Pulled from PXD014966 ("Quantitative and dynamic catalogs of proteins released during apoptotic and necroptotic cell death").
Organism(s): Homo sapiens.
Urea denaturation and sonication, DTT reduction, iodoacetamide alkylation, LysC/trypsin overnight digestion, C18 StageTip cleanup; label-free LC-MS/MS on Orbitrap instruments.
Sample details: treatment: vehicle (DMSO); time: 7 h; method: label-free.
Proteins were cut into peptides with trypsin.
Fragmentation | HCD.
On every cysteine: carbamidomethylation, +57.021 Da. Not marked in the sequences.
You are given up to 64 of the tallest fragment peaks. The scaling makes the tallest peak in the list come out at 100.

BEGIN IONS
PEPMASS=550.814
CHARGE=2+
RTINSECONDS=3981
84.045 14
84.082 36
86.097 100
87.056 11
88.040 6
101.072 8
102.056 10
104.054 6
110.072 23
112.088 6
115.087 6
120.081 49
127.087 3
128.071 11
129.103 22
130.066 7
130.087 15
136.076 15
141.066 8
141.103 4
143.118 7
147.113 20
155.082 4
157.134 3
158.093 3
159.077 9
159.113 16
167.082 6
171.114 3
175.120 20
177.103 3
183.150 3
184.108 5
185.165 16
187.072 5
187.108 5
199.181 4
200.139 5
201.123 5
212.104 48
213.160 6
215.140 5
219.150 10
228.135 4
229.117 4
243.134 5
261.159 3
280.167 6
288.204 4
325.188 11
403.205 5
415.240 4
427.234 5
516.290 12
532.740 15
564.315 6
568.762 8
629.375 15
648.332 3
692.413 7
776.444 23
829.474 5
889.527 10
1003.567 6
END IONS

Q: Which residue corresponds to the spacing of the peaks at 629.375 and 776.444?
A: Measured gap 147.069 versus residue mass 147.068: a match to phenylalanine (F).

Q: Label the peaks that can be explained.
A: {"86.097": "imm L/I", "87.056": "imm N", "112.088": "imm R-17", "120.081": "imm F", "158.093": "y1-17", "175.120": "y1", "184.108": "a2", "200.139": "internal NI-28", "212.104": "b2", "228.135": "internal NI", "261.159": "internal IF", "325.188": "b3", "403.205": "y3", "516.290": "y4", "629.375": "y5", "776.444": "y6", "889.527": "y7", "1003.567": "y8"}

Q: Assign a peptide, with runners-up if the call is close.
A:
1. PNIFILNNR [very high, 99%]

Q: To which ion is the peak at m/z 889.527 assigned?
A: Identity of m/z 889.527: y7 - the last 7 residues (IFILNNR), charge 1+.

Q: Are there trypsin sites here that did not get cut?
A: None.

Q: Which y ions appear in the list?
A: y1, y3, y4, y5, y6, y7 and y8.

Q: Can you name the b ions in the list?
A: b2 and b3.